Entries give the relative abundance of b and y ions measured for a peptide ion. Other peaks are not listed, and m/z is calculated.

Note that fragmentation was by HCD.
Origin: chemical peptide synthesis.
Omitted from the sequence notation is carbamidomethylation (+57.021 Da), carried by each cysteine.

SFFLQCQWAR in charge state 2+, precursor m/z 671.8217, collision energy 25
m/z:175.119; rel:18.0; id:y1 / m/z:235.108; rel:63.0; id:b2 / m/z:246.156; rel:21.0; id:y2 / m/z:382.176; rel:80.0; id:b3 / m/z:424.695; rel:15.0; id:y6^2+ / m/z:432.235; rel:19.0; id:y3 /
m/z:481.237; rel:11.0; id:y7^2+ / m/z:495.260; rel:15.0; id:b4 / m/z:554.771; rel:59.0; id:y8^2+ / m/z:560.294; rel:16.0; id:y4 / m/z:623.319; rel:4.0; id:b5 / m/z:628.306; rel:4.0; id:y9^2+ /
m/z:720.325; rel:76.0; id:y5 / m/z:783.349; rel:2.0; id:b6 / m/z:848.383; rel:100.0; id:y6 / m/z:961.467; rel:69.0; id:y7 / m/z:1108.536; rel:50.0; id:y8 / m/z:1168.524; rel:2.0; id:b9

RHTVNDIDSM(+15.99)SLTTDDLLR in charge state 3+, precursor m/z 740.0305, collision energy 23
m/z:476.236; rel:16.7; id:b8^2+ / m/z:593.269; rel:33.3; id:b10^2+ / m/z:636.786; rel:33.3; id:b11^2+ / m/z:693.328; rel:33.3; id:b12^2+ / m/z:723.353; rel:33.3; id:b6 / m/z:732.389; rel:50.0; id:y6 /
m/z:743.851; rel:33.3; id:b13^2+ / m/z:833.436; rel:100.0; id:y7 / m/z:946.520; rel:33.3; id:y8 / m/z:951.464; rel:16.7; id:b8 / m/z:1033.552; rel:50.0; id:y9

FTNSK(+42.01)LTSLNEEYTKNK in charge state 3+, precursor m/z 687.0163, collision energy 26
m/z:147.113; rel:3.0; id:y1 / m/z:249.123; rel:18.0; id:b2 / m/z:261.156; rel:6.0; id:y2 / m/z:363.166; rel:2.0; id:b3 / m/z:389.251; rel:1.0; id:y3 / m/z:450.198; rel:1.0; id:b4 /
m/z:490.298; rel:5.0; id:y4 / m/z:513.249; rel:3.0; id:y8^2+ / m/z:569.791; rel:1.0; id:y9^2+ / m/z:613.307; rel:9.0; id:y10^2+ / m/z:620.304; rel:1.0; id:b5 / m/z:653.362; rel:6.0; id:y5 /
m/z:663.830; rel:22.0; id:y11^2+ / m/z:720.372; rel:33.0; id:y12^2+ / m/z:782.404; rel:6.0; id:y6 / m/z:805.425; rel:25.0; id:y13^2+ / m/z:848.941; rel:37.0; id:y14^2+ / m/z:905.963; rel:100.0; id:y15^2+ /
m/z:911.447; rel:7.0; id:y7 / m/z:956.487; rel:34.0; id:y16^2+ / m/z:956.968; rel:15.0; id:b16^2+ / m/z:1025.490; rel:9.0; id:y8 / m/z:1138.574; rel:3.0; id:y9 / m/z:1225.606; rel:6.0; id:y10 /
m/z:1326.654; rel:8.0; id:y11 / m/z:1439.738; rel:3.0; id:y12

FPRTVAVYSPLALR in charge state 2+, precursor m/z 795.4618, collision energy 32
m/z:175.119; rel:100.0; id:y1 / m/z:245.128; rel:8.0; id:b2 / m/z:288.203; rel:9.0; id:y2 / m/z:401.230; rel:35.0; id:b3 / m/z:502.277; rel:26.0; id:b4 / m/z:511.277; rel:11.0; id:b9^2+ /
m/z:559.803; rel:12.0; id:b10^2+ / m/z:569.377; rel:19.0; id:y5 / m/z:601.346; rel:7.0; id:b5 / m/z:616.345; rel:10.0; id:b11^2+ / m/z:651.864; rel:7.0; id:b12^2+ / m/z:656.409; rel:20.0; id:y6 /
m/z:672.383; rel:11.0; id:b6 / m/z:673.401; rel:60.0; id:y12^2+ / m/z:708.406; rel:4.0; id:b13^2+ / m/z:721.928; rel:34.0; id:y13^2+ / m/z:771.451; rel:25.0; id:b7 / m/z:819.472; rel:53.0; id:y7 /
m/z:918.541; rel:31.0; id:y8 / m/z:934.515; rel:20.0; id:b8 / m/z:989.578; rel:62.0; id:y9 / m/z:1021.547; rel:43.0; id:b9 / m/z:1088.646; rel:38.0; id:y10 / m/z:1189.694; rel:81.0; id:y11 /
m/z:1231.683; rel:17.0; id:b11 / m/z:1302.720; rel:25.0; id:b12 / m/z:1415.805; rel:37.0; id:b13

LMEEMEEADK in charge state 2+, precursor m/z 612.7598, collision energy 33
m/z:147.113; rel:11.0; id:y1 / m/z:245.132; rel:32.0; id:b2 / m/z:262.140; rel:11.0; id:y2 / m/z:333.177; rel:21.0; id:y3 / m/z:361.655; rel:1.0; id:y6^2+ / m/z:374.174; rel:5.0; id:b3 /
m/z:462.219; rel:22.0; id:y4 / m/z:503.217; rel:3.0; id:b4 / m/z:591.262; rel:22.0; id:y5 / m/z:722.303; rel:33.0; id:y6 / m/z:851.345; rel:38.0; id:y7 / m/z:963.380; rel:6.0; id:b8 /
m/z:980.388; rel:100.0; id:y8 / m/z:1111.428; rel:31.0; id:y9

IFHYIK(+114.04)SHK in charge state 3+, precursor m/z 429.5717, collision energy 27
m/z:147.113; rel:13.0; id:y1 / m/z:261.160; rel:5.0; id:b2 / m/z:284.172; rel:5.0; id:y2 / m/z:363.716; rel:2.0; id:y5^2+ / m/z:371.204; rel:11.0; id:y3 / m/z:398.219; rel:14.0; id:b3 /
m/z:445.248; rel:15.0; id:y6^2+ / m/z:513.778; rel:97.0; id:y7^2+ / m/z:561.282; rel:9.0; id:b4 / m/z:587.312; rel:100.0; id:y8^2+ / m/z:613.342; rel:16.0; id:y4 / m/z:674.366; rel:3.0; id:b5 /
m/z:726.426; rel:25.0; id:y5 / m/z:889.489; rel:36.0; id:y6

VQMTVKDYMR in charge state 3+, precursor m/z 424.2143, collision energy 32
m/z:175.119; rel:29.0; id:y1 / m/z:228.134; rel:22.0; id:b2 / m/z:306.159; rel:11.0; id:y2 / m/z:356.676; rel:25.0; id:y5^2+ / m/z:359.175; rel:2.0; id:b3 / m/z:406.210; rel:14.0; id:y6^2+ /
m/z:456.734; rel:24.0; id:y7^2+ / m/z:469.223; rel:68.0; id:y3 / m/z:522.254; rel:26.0; id:y8^2+ / m/z:584.250; rel:94.0; id:y4 / m/z:586.284; rel:6.0; id:y9^2+ / m/z:712.345; rel:100.0; id:y5 /
m/z:811.413; rel:41.0; id:y6 / m/z:912.461; rel:49.0; id:y7 / m/z:1043.501; rel:5.0; id:y8

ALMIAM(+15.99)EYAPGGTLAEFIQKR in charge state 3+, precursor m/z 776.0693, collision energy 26
m/z:175.119; rel:5.0; id:y1 / m/z:185.128; rel:25.0; id:b2 / m/z:316.169; rel:54.0; id:b3 / m/z:429.253; rel:12.0; id:b4 / m/z:431.272; rel:4.0; id:y3 / m/z:500.290; rel:8.0; id:b5 /
m/z:502.798; rel:2.0; id:y8^2+ / m/z:581.833; rel:2.0; id:y10^2+ / m/z:647.326; rel:7.0; id:b6 / m/z:658.870; rel:59.0; id:y12^2+ / m/z:691.425; rel:3.0; id:y5 / m/z:694.388; rel:32.0; id:y13^2+ /
m/z:775.920; rel:70.0; id:y14^2+ / m/z:820.468; rel:3.0; id:y6 / m/z:840.441; rel:32.0; id:y15^2+ / m/z:891.505; rel:5.0; id:y7 / m/z:913.959; rel:53.0; id:y16^2+ / m/z:939.431; rel:3.0; id:b8 /
m/z:949.477; rel:100.0; id:y17^2+ / m/z:1006.019; rel:24.0; id:y18^2+ / m/z:1010.469; rel:3.0; id:b9 / m/z:1071.540; rel:16.0; id:y19^2+ / m/z:1219.679; rel:2.0; id:y11 / m/z:1316.732; rel:22.0; id:y12 /
m/z:1387.769; rel:3.0; id:y13

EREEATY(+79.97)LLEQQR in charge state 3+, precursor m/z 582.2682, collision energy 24
m/z:175.119; rel:14.0; id:y1 / m/z:280.643; rel:3.0; id:y4^2+ / m/z:303.178; rel:13.0; id:y2 / m/z:337.185; rel:12.0; id:y5^2+ / m/z:431.236; rel:34.0; id:y3 / m/z:480.179; rel:41.0; id:b7^2+ /
m/z:536.721; rel:25.0; id:b8^2+ / m/z:560.279; rel:100.0; id:y4 / m/z:565.766; rel:5.0; id:y8^2+ / m/z:593.263; rel:4.0; id:b9^2+ / m/z:601.284; rel:4.0; id:y9^2+ / m/z:615.273; rel:15.0; id:b5 /
m/z:673.363; rel:53.0; id:y5 / m/z:716.321; rel:9.0; id:b6 / m/z:721.814; rel:3.0; id:b11^2+ / m/z:786.447; rel:16.0; id:y6 / m/z:959.351; rel:40.0; id:b7 / m/z:1029.476; rel:4.0; id:y7 /
m/z:1072.435; rel:37.0; id:b8 / m/z:1185.519; rel:3.0; id:b9

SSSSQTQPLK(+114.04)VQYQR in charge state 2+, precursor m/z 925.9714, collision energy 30
m/z:175.071; rel:3.0; id:b2 / m/z:175.119; rel:5.0; id:y1 / m/z:262.103; rel:1.0; id:b3 / m/z:303.178; rel:4.0; id:y2 / m/z:349.135; rel:1.0; id:b4 / m/z:466.241; rel:8.0; id:y3 /
m/z:477.194; rel:4.0; id:b5 / m/z:573.325; rel:7.0; id:y8^2+ / m/z:578.242; rel:6.0; id:b6 / m/z:594.299; rel:15.0; id:y4 / m/z:687.878; rel:1.0; id:y10^2+ / m/z:693.368; rel:19.0; id:y5 /
m/z:706.300; rel:4.0; id:b7 / m/z:795.423; rel:2.0; id:y12^2+ / m/z:838.916; rel:1.0; id:b14^2+ / m/z:916.437; rel:1.0; id:b9 / m/z:935.506; rel:12.0; id:y6 / m/z:1048.590; rel:5.0; id:y7 /
m/z:1145.643; rel:100.0; id:y8 / m/z:1158.575; rel:2.0; id:b10 / m/z:1257.643; rel:2.0; id:b11 / m/z:1273.701; rel:16.0; id:y9 / m/z:1374.749; rel:16.0; id:y10 / m/z:1502.807; rel:2.0; id:y11

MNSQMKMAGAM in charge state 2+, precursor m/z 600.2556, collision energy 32
m/z:150.058; rel:100.0; id:y1 / m/z:221.095; rel:27.0; id:y2 / m/z:246.091; rel:54.0; id:b2 / m/z:333.123; rel:22.0; id:b3 / m/z:461.181; rel:17.0; id:b4 / m/z:480.194; rel:11.0; id:y5 /
m/z:608.289; rel:31.0; id:y6 / m/z:739.330; rel:41.0; id:y7 / m/z:867.389; rel:11.0; id:y8 / m/z:954.421; rel:31.0; id:y9 / m/z:979.416; rel:13.0; id:b9

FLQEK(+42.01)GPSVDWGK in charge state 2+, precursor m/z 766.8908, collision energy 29
m/z:147.113; rel:4.0; id:y1 / m/z:204.134; rel:20.0; id:y2 / m/z:261.160; rel:19.0; id:b2 / m/z:389.218; rel:17.0; id:b3 / m/z:390.214; rel:31.0; id:y3 / m/z:505.241; rel:28.0; id:y4 /
m/z:508.264; rel:5.0; id:y9^2+ / m/z:518.261; rel:11.0; id:b4 / m/z:604.309; rel:8.0; id:y5 / m/z:636.815; rel:16.0; id:y11^2+ / m/z:688.366; rel:9.0; id:b5 / m/z:691.341; rel:4.0; id:y6 /
m/z:693.357; rel:4.0; id:y12^2+ / m/z:745.388; rel:5.0; id:b6 / m/z:788.394; rel:41.0; id:y7 / m/z:845.415; rel:100.0; id:y8 / m/z:1015.521; rel:39.0; id:y9 / m/z:1028.541; rel:2.0; id:b9 /
m/z:1143.568; rel:2.0; id:b10 / m/z:1144.563; rel:37.0; id:y10 / m/z:1272.622; rel:13.0; id:y11 / m/z:1329.647; rel:1.0; id:b11

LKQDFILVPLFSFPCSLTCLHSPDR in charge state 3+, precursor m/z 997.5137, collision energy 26
m/z:175.119; rel:13.5; id:y1 / m/z:242.186; rel:13.5; id:b2 / m/z:370.245; rel:10.8; id:b3 / m/z:387.199; rel:24.3; id:y3 / m/z:474.231; rel:18.9; id:y4 / m/z:485.272; rel:8.1; id:b4 /
m/z:611.290; rel:13.5; id:y5 / m/z:632.340; rel:16.2; id:b5 / m/z:721.829; rel:67.6; id:y12^2+ / m/z:724.374; rel:10.8; id:y6 / m/z:745.424; rel:27.0; id:b6 / m/z:838.880; rel:10.8; id:y14^2+ /
m/z:858.508; rel:16.2; id:b7 / m/z:957.577; rel:70.3; id:b8 / m/z:985.452; rel:8.1; id:y8 / m/z:1017.482; rel:100.0; id:y17^2+ / m/z:1067.016; rel:32.4; id:y18^2+ / m/z:1098.536; rel:8.1; id:y9 /
m/z:1123.558; rel:16.2; id:y19^2+ / m/z:1167.714; rel:10.8; id:b10 / m/z:1180.100; rel:13.5; id:y20^2+ / m/z:1185.568; rel:10.8; id:y10 / m/z:1253.635; rel:10.8; id:y21^2+ / m/z:1375.177; rel:16.2; id:y23^2+ /
m/z:1442.651; rel:64.8; id:y12 / m/z:1589.720; rel:10.8; id:y13

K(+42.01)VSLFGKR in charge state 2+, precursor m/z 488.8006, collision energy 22
m/z:175.119; rel:32.0; id:y1 / m/z:270.181; rel:37.0; id:b2 / m/z:354.214; rel:8.0; id:y6^2+ / m/z:357.213; rel:4.0; id:b3 / m/z:360.235; rel:9.0; id:y3 / m/z:507.304; rel:11.0; id:y4 /
m/z:617.366; rel:3.0; id:b5 / m/z:620.388; rel:5.0; id:y5 / m/z:707.420; rel:100.0; id:y6 / m/z:806.488; rel:8.0; id:y7